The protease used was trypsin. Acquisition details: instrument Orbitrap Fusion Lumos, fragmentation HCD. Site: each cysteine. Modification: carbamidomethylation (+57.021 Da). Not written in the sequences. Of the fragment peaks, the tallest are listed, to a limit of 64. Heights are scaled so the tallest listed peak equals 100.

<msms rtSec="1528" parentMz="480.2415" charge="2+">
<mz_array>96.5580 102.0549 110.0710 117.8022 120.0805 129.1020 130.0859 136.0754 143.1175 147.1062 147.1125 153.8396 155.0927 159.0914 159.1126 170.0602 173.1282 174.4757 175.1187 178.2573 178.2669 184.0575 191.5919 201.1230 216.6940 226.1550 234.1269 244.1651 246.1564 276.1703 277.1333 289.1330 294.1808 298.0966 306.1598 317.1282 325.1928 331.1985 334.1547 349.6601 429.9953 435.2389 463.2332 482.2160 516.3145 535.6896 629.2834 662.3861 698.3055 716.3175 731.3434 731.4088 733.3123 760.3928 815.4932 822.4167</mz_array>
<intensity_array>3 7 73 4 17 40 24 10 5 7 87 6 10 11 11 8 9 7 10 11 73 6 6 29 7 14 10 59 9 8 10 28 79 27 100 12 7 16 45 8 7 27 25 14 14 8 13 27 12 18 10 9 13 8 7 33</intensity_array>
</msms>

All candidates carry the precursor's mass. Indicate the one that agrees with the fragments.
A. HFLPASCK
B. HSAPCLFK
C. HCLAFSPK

Option C: HCLAFSPK. b and y ions with a match: 2 for A, 3 for B and 9 for C.

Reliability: 99%
Labelled peaks: 147.1125 [y_1 +K] | 244.1651 [y_2 +P] | 331.1985 [y_3 +S] | 662.3861 [y_6 +LAF] | 822.4167 [y_7 +C] | 298.0966 [b_2 +HC] | 482.2160 [b_4 +LA] | 629.2834 [b_5 +F] | 716.3175 [b_6 +S] | 129.1020 [y_1-H2O] | 130.0859 [y_1-NH3] | 226.1550 [y_2-H2O] | 698.3055 [b_6-H2O] | 349.6601 [b_6-H2O^2] | 110.0710 [immonium H] | 120.0805 [immonium F]